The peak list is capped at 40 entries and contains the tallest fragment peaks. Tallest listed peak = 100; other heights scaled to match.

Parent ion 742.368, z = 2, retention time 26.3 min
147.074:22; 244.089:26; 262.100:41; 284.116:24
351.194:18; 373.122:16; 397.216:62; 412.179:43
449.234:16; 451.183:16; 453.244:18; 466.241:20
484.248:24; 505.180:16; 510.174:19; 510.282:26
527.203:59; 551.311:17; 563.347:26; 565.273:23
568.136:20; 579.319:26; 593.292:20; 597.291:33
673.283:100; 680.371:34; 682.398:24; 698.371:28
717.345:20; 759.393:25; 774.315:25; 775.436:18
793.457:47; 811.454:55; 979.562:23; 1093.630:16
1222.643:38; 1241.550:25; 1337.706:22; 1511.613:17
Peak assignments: y1 = 147.074, y2 = 262.100, y4 = 505.180, y6 = 673.283, y7 = 774.315, b5 = 510.282, b8 = 811.454, b10 = 979.562, b11 = 1093.630, b12 = 1222.643, b13 = 1337.706, y2-H2O = 244.089, y3-H2O = 373.122, b6-H2O = 579.319, b8-H2O = 793.457, int PANE = 412.179, int PANED = 527.203
Best match: IPALDSLTPANEDQ (prob. 99%)
Modifications: none
Molecular formula: C63H102N16O25
Calculated mass: 1482.7202 Da
Share of listed intensity explained: 52%
Bond coverage: 7 of 13
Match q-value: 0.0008
Source protein: 60 kDa heat shock protein, mitochondrial (HSPD1, P10809)
Measured neutral mass: 1482.721 Da
Order not fixed by the main ion series: I1-D5, S6-L7, P9-A10

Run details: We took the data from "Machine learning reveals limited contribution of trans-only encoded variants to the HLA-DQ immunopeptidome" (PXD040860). The sample was sourced from Homo sapiens. HLA-DQ affinity purification with SPVL3 antibody from cell pellets, acid elution, offline C18 RP-HPLC fractionation at pH 2 (2-min fractions), with iRT peptides added; nanoLC C18 gradient, TripleTOF 5600, positive mode IDA with CID. Sample conditions: run type: fraction series; strain: IHW09031; material: HLA-homozygous B lymphoblastoid cells; medium: RPMI with 15% fetal bovine serum and sodium pyruvate; extract: HLA-DQ-bound peptides (SPVL3 antibody affinity eluate); fraction: RP-HPLC fraction 21. These are peptides measured without any protease digest. Instrument: TripleTOF 5600.